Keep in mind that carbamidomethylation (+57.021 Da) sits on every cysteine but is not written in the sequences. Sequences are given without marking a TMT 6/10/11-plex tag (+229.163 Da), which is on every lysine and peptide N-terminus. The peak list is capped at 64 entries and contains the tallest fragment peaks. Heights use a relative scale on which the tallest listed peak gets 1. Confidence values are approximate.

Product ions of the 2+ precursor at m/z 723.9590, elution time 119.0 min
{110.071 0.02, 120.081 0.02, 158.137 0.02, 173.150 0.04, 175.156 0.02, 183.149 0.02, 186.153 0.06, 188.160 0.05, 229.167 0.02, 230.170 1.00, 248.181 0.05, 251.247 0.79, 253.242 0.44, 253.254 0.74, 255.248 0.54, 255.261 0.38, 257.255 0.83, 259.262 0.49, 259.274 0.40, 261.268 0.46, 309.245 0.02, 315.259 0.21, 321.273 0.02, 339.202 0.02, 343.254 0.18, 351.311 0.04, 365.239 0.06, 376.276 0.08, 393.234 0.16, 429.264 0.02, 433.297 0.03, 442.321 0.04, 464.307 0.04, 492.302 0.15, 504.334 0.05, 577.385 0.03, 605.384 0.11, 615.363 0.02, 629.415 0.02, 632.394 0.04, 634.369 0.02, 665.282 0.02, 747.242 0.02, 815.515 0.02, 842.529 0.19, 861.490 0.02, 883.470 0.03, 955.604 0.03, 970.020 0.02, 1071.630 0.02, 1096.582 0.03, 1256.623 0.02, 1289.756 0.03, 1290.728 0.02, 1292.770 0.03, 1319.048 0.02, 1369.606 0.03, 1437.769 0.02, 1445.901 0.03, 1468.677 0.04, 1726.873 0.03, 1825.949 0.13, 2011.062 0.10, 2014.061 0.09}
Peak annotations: [(376.276, "y1 +K"), (504.334, "y2 +Q"), (632.394, "y3 +Q"), (842.529, "y5 +PL"), (955.604, "y6 +L"), (393.234, "b1 +Y"), (492.302, "b2 +V"), (605.384, "b3 +L"), (815.515, "b5 +PL"), (1071.630, "b7 +QQ"), (615.363, "y3-NH3"), (365.239, "a1"), (464.307, "a2"), (577.385, "a3"), (230.170, "intact tag")]
Interpretation: YVLPLQQK (probable, 90%)
PTMs: only the fixed ones | Calculated monoisotopic mass: 1445.9012 Da | Precursor mass error: +1.6 ppm | Explained intensity: 23% | Backbone bonds with an ion: 6 of 7 | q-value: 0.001 | Species: Mytilus galloprovincialis | Order not fixed by the main ion series: P4-L5

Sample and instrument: The sample derives from Mytilus galloprovincialis. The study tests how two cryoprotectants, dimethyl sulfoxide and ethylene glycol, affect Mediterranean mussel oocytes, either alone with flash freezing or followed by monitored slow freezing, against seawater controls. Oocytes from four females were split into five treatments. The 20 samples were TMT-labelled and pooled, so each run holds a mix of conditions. Sample conditions: material: oocytes; multiplexed conditions: seawater control, DMSO 1.5 M, ethylene glycol 1.5 M, each cryoprotectant with flash freezing or monitored slow freezing; fraction: 7. Peptides were produced with trypsin as the protease. The instrument was LTQ Orbitrap Elite.